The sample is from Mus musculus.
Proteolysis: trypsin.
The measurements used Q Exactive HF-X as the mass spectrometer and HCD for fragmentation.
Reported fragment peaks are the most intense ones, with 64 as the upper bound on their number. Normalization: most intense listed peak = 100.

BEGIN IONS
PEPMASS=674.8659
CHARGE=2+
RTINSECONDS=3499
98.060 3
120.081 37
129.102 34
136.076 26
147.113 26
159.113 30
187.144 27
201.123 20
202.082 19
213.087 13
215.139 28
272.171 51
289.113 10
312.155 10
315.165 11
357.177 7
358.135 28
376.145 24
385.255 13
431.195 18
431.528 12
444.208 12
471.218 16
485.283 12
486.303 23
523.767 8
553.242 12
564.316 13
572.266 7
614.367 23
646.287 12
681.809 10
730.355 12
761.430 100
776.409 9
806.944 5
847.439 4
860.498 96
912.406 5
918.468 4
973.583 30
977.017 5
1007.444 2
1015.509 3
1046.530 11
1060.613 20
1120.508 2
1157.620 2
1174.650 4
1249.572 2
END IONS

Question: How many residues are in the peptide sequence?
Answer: The peptide is 12 residues long.

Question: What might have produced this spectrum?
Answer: SSNSLVFQTLPR (0.99)

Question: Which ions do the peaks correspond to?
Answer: y2 at 272.171, y3 at 385.255, y4 at 486.303, y5 at 614.367, y6 at 761.430, y7 at 860.498, y8 at 973.583, y9 at 1060.613, y10 at 1174.650, b3 at 289.113, b4 at 376.145, y10-NH3 at 1157.620, b4-H2O at 358.135, b5-H2O at 471.218, TL-CO internal at 187.144, SL internal at 201.123, SN internal at 202.082, TL internal at 215.139, NSL internal at 315.165, imm(F) at 120.081

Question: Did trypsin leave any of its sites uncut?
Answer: It has none.

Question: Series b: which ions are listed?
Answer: b3 and b4.